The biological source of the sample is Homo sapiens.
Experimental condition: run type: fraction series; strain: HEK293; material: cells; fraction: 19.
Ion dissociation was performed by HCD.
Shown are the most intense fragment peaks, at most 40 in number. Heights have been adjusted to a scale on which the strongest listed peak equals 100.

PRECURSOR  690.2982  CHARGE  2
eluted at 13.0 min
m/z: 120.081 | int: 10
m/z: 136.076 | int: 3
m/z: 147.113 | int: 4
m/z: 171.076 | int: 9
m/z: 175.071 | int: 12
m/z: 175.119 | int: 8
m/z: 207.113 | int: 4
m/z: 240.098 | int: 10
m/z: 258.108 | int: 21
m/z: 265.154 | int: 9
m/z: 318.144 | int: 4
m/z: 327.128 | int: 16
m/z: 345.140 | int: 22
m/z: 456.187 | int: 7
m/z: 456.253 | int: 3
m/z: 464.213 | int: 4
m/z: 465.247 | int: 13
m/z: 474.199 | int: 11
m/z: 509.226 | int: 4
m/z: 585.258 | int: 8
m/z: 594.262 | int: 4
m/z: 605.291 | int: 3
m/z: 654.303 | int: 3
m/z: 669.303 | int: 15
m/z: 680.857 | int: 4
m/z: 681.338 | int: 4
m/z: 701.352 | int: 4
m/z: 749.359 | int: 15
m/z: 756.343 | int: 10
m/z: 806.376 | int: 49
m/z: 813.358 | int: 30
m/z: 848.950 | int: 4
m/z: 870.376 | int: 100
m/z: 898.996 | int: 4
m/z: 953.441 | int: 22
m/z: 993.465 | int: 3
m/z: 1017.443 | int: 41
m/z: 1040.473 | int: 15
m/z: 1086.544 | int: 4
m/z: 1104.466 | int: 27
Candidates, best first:
1. SSTSFGGSGM[Oxidation]GNFK: near certain, 99%
Elemental formula: C57H86N16O22S
Theoretical neutral mass: 1378.5823 Da
Explained intensity: 70%
Organism: Homo sapiens
Order taken from the database: G9-M10, G11-F13
Fragment assignments: F immonium (120.081), y1 (147.113), b2 (175.071), b3-H2O (258.108), b4-H2O (345.140), y4 (465.247), y10²⁺ (509.226), y12-H2O²⁺ (594.262), y6 (669.303), y8-CH4SO (749.359), y7 (756.343), y9-CH4SO (806.376), y8 (813.358), y9 (870.376), y10 (1017.443), y11 (1104.466)